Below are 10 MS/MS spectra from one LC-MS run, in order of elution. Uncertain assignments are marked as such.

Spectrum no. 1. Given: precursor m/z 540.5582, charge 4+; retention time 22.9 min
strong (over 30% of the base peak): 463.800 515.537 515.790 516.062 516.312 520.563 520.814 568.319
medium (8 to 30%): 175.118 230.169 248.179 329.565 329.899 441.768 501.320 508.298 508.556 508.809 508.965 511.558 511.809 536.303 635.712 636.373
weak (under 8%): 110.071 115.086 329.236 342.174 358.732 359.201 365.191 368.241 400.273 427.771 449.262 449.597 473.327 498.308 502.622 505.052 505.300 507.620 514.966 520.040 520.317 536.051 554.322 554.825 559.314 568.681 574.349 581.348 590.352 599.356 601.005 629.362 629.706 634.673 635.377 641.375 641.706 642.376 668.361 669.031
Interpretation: [TMT6plex]-VATPQRPSS[Phospho]PIK[TMT6plex]PSR - confident, 98%
Mass error: +0.4 ppm; Share of listed intensity explained: 46%; Measured neutral mass: 2158.204 Da
Peak identities: 175.118 y1, 359.201 y3, 358.732 y4(2+), 463.800 y6(2+), 329.236 b1, 400.273 b2, 501.320 b3, 441.768 b6(2+), 601.005 b12(3+), 342.174 y3-NH3, 498.308 y7-H3PO4(2+), 590.352 y9-H3PO4(2+), 568.319 b9-H3PO4(2+), 473.327 a3, 516.062 precursor-H3PO4(4+), 536.051 precursor-H2O(4+), 536.303 precursor-NH3(4+), 230.169 tag ion, 516.312 precursor-H3PO4(4+)+i

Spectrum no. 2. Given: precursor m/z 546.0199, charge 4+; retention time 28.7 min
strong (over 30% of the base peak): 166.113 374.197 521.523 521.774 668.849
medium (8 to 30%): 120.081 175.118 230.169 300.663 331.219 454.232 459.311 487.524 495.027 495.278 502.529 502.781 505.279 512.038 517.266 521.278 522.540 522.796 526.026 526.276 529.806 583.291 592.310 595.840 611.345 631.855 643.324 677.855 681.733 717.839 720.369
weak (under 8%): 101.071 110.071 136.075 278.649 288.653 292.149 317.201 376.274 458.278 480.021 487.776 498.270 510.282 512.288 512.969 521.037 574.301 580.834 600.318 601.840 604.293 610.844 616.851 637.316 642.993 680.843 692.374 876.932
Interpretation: [TMT6plex]-SMS[Phospho]SPK[TMT6plex]YDFPGDRR - possible, 45%; [TMT6plex]-SMSS[Phospho]PK[TMT6plex]YDFPGDRR - possible, 45%; [TMT6plex]-S[Phospho]MSSPK[TMT6plex]YDFPGDRR - unlikely, 5%
Too few site-determining ions to place the modification firmly.
Measured neutral mass: 2180.050 Da
Peak identities (best match): 175.118 y1, 331.219 y2, 166.113 y2(2+), 600.318 y5, 300.663 y5(2+), 374.197 y6(2+), 317.201 b1, 717.839 b8(2+), 583.291 y5-NH3, 292.149 y5-NH3(2+), 517.266 b3-H3PO4, 604.293 b4-H3PO4, 529.806 b6-H3PO4(2+), 668.849 b8-H3PO4(2+), 876.932 b12-H3PO4(2+), 521.523 precursor-H3PO4(4+), 120.081 imm F, 136.075 imm Y, 230.169 tag ion, 521.774 precursor-H3PO4(4+)+i

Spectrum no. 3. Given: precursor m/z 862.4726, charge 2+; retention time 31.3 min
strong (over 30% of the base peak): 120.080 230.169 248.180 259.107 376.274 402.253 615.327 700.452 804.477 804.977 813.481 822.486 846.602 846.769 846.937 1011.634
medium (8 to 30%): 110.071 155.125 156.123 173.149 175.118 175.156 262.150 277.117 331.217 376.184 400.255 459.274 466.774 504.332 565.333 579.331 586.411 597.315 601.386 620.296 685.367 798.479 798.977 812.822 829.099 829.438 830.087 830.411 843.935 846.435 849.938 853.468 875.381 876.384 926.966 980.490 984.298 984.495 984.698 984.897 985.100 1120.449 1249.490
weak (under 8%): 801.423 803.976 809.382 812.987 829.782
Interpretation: [TMT6plex]-TQSS[Phospho]PTLPVQK[TMT6plex] - likely, 80%; [TMT6plex]-TQS[Phospho]SPTLPVQK[TMT6plex] - unlikely, 20%
Too few site-determining ions to place the modification firmly.
Measured neutral mass: 1722.931 Da
Peak identities (best match): 376.274 y1, 504.332 y2, 700.452 y4, 1011.634 y7, 331.217 b1, 459.274 b2, 615.327 b4-H3PO4, 813.481 precursor-H3PO4(2+), 853.468 precursor-H2O(2+), 230.169 tag ion

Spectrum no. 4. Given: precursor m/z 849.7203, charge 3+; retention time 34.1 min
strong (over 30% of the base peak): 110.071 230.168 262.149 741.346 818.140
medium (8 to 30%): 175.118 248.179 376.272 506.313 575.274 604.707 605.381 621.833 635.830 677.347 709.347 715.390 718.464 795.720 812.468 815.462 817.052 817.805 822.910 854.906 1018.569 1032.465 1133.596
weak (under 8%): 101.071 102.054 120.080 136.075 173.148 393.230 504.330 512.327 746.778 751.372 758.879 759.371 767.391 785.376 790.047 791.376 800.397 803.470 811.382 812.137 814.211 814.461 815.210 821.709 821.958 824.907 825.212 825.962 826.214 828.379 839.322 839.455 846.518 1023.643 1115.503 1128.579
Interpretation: [TMT6plex]-YLVIQGDDHM[Oxidation]YQPS[Phospho]PTDSR - confident, 99%
Mass error: +1.5 ppm; Share of listed intensity explained: 48%; Measured neutral mass: 2546.139 Da
Peak identities: 175.118 y1, 262.149 y2, 575.274 y5, 839.322 y7, 393.230 b1, 506.313 b2, 605.381 b3, 718.464 b4, 846.518 b5, 1018.569 b7, 1133.596 b8, 635.830 b9(2+), 709.347 b10(2+), 854.906 b12(2+), 741.346 y7-H3PO4, 1032.465 y9-H3PO4, 817.052 precursor-H3PO4(3+), 828.379 precursor-CH4SO(3+), 101.071 imm Q, 110.071 imm H, 136.075 imm Y, 230.168 tag ion

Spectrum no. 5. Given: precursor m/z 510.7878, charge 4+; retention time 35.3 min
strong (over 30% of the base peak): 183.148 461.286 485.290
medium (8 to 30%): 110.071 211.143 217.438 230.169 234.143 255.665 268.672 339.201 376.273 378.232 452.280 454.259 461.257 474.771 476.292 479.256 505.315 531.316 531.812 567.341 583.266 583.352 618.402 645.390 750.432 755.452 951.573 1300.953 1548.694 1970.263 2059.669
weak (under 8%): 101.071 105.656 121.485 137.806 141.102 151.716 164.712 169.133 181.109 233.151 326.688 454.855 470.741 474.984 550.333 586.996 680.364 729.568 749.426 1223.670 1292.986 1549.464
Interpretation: [TMT6plex]-ATT[Phospho]PAPIQPVHLEK[TMT6plex] - likely, 65%; [TMT6plex]-AT[Phospho]TPAPIQPVHLEK[TMT6plex] - unlikely, 35%
Too few site-determining ions to place the modification firmly.
Measured neutral mass: 2039.122 Da
Peak identities (best match): 376.273 y1, 505.315 y2, 618.402 y3, 755.452 y4, 378.232 y4(2+), 951.573 y6, 476.292 y6(2+), 645.390 y9(2+), 583.266 b3, 531.316 y7-H2O(2+), 531.812 y7-NH3(2+), 485.290 b3-H3PO4, 750.432 b6-H3PO4, 183.148 int(PI-CO), 211.143 int(PI), 339.201 int(PIQ), 479.256 int(VHLE), 101.071 imm Q, 110.071 imm H, 230.169 tag ion

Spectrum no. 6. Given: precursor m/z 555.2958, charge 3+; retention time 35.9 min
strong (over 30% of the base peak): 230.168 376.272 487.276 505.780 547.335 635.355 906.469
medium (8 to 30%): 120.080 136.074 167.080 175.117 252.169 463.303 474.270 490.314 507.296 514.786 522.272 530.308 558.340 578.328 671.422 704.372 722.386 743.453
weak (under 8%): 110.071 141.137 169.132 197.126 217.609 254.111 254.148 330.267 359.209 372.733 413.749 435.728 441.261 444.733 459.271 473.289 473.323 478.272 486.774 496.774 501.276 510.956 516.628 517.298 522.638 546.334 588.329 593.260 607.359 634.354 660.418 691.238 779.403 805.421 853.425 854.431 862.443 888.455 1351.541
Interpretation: [TMT6plex]-EYLSTT[Phospho]LGNK[TMT6plex] - likely, 70%; [TMT6plex]-EYLST[Phospho]TLGNK[TMT6plex] - unlikely, 25%
Too few site-determining ions to place the modification firmly.
Measured neutral mass: 1662.866 Da
Peak identities (best match): 376.272 y1, 490.314 y2, 547.335 y3, 660.418 y4, 359.209 b1, 522.272 b2, 635.355 b3, 722.386 b4, 473.289 y2-NH3, 530.308 y3-NH3, 743.453 y5-H3PO4, 704.372 b4-H2O, 805.421 b5-H2O, 906.469 b6-H3PO4, 607.359 a3, 136.074 imm Y, 230.168 tag ion

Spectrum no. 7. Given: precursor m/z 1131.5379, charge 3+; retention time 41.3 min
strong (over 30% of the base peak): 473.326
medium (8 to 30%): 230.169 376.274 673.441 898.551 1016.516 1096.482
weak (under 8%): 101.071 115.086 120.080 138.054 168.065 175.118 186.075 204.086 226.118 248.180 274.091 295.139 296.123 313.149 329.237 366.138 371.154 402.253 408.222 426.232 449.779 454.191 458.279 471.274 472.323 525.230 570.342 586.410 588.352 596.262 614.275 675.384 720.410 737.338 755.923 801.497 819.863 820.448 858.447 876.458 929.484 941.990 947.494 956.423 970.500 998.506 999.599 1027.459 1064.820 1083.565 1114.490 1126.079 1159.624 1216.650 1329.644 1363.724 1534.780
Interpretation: [TMT6plex]-TASVSS[Phospho]NASPSEGTAAMGNFGC[Carbamidomethyl]TPQSLPK[TMT6plex] - likely, 80%; [TMT6plex]-TASVS[Phospho]SNASPSEGTAAMGNFGC[Carbamidomethyl]TPQSLPK[TMT6plex] - unlikely, 10%; [TMT6plex]-TAS[Phospho]VSSNASPSEGTAAMGNFGC[Carbamidomethyl]TPQSLPK[TMT6plex] - unlikely, 5%
Too few site-determining ions to place the modification firmly.
Measured neutral mass: 3391.592 Da
Peak identities (best match): 376.274 y1, 473.326 y2, 586.410 y3, 673.441 y4, 801.497 y5, 898.551 y6, 449.779 y6(2+), 999.599 y7, 1159.624 y8, 1216.650 y9, 1363.724 y10, 1534.780 y12, 402.253 b2, 588.352 b4, 675.384 b5, 956.423 b7, 1027.459 b8, 1114.490 b9, 471.274 b3-H2O, 570.342 b4-H2O, 858.447 b7-H3PO4, 929.484 b8-H3PO4, 1016.516 b9-H3PO4, 1096.482 b9-H2O, 1329.644 b12-H3PO4, 226.118 int(PQ), 295.139 int(PQS-H2O), 313.149 int(PQS), 371.154 int(PSEG), 426.232 int(PQSL), 101.071 imm Q, 120.080 imm F, 230.169 tag ion

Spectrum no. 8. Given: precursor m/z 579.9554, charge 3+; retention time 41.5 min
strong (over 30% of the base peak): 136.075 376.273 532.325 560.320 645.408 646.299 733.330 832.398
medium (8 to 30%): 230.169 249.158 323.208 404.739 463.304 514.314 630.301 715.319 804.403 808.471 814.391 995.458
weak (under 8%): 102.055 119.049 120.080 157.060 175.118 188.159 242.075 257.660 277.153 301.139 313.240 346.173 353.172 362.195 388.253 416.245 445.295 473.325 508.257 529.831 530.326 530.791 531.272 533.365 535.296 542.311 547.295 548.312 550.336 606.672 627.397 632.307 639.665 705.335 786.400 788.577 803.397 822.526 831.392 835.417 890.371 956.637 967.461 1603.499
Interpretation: [TMT6plex]-WDDSVYLS[Phospho]SK[TMT6plex] - confident, 98%
Mass error: +0.9 ppm; Share of listed intensity explained: 79%; Measured neutral mass: 1736.844 Da
Peak identities: 376.273 y1, 463.304 y2, 630.301 y3, 416.245 b1, 531.272 b2, 646.299 b3, 733.330 b4, 832.398 b5, 995.458 b6, 445.295 y2-H2O, 532.325 y3-H3PO4, 645.408 y4-H3PO4, 323.208 y4-H3PO4(2+), 808.471 y5-H3PO4, 404.739 y5-H3PO4(2+), 715.319 b4-H2O, 814.391 b5-H2O, 388.253 a1, 705.335 a4, 804.403 a5, 967.461 a6, 547.295 precursor-H3PO4(3+), 249.158 int(YL-CO), 277.153 int(YL), 136.075 imm Y, 230.169 tag ion

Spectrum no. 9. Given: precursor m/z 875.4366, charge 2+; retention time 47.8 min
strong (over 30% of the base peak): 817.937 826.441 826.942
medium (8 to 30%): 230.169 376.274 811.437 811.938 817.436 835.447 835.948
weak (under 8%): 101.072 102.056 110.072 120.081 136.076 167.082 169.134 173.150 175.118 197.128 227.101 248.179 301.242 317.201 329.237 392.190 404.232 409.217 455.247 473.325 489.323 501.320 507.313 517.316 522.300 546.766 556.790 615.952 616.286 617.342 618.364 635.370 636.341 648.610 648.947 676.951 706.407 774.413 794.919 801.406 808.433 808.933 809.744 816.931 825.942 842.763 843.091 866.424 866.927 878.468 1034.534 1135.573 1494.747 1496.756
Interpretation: [TMT6plex]-SSLTSS[Phospho]LENIFSR - possible, 50%; [TMT6plex]-SSLTS[Phospho]SLENIFSR - possible, 50%
Too few site-determining ions to place the modification firmly.
Measured neutral mass: 1748.859 Da
Peak identities (best match): 175.118 y1, 409.217 y3, 522.300 y4, 636.341 y5, 878.468 y7, 317.201 b1, 404.232 b2, 517.316 b3, 618.364 b4, 392.190 y3-NH3, 1135.573 y10-H3PO4, 774.413 b6-H3PO4, 489.323 a3, 826.441 precursor-H3PO4(2+), 866.424 precursor-H2O(2+), 102.056 imm E, 120.081 imm F, 230.169 tag ion, 826.942 precursor-H3PO4(2+)+i, 866.927 precursor-H2O(2+)+i

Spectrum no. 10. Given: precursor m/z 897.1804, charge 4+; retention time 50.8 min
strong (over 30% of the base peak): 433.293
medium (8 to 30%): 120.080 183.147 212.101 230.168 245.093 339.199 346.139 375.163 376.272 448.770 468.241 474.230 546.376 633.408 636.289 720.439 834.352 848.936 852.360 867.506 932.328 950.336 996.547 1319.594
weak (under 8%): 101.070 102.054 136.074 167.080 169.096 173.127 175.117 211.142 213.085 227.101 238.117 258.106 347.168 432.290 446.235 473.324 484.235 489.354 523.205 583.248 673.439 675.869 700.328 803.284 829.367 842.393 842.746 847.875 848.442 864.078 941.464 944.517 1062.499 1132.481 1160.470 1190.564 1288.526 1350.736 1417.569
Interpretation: [TMT6plex]-S[Phospho]GS[Phospho]LSEPIQEPNYVPM[Oxidation]TPGTVEFSSLGK[TMT6plex] - confident, 98%
Mass error: +3.4 ppm; Share of listed intensity explained: 79%; Measured neutral mass: 3584.692 Da
Peak identities: 376.272 y1, 433.293 y2, 546.376 y3, 633.408 y4, 720.439 y5, 867.506 y6, 996.547 y7, 1350.736 y11, 675.869 y11(2+), 848.442 y14(2+), 950.336 b6, 1160.470 b8, 1288.526 b9, 1417.569 b10, 523.205 b3-H3PO4, 636.289 b4-H3PO4, 803.284 b5-H2O, 852.360 b6-H3PO4, 932.328 b6-H2O, 1062.499 b8-H3PO4, 1190.564 b9-H3PO4, 1319.594 b10-H3PO4, 1132.481 a8, 183.147 int(PI-CO), 211.142 int(PI), 212.101 int(PN), 227.101 int(EP), 245.093 int(PM[Oxidation]), 258.106 int(QE), 339.199 int(PIQ), 346.139 int(PM[Oxidation]T), 375.163 int(PNY), 468.241 int(EPIQ), 474.230 int(PNYV), 484.235 int(PGTVE), 101.070 imm Q, 102.054 imm E, 120.080 imm F, 136.074 imm Y, 230.168 tag ion

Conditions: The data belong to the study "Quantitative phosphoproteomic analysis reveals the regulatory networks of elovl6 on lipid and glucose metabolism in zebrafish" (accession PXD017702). Sample species: Danio rerio. Liver lysis in 8 M urea, trypsin digestion, TMT labelling and pooling, high-pH reverse-phase fractionation into 6 fractions, IMAC phosphopeptide enrichment; nanoLC (EASY-nLC 1000) Q Exactive Plus DDA, HCD. Sample conditions: material: liver; extract: IMAC phosphopeptide enrichment; tmt mix: wild type and elovl6 knockout livers. For digestion, trypsin was used. Spectra were acquired by HCD fragmentation; the instrument was Q Exactive Plus.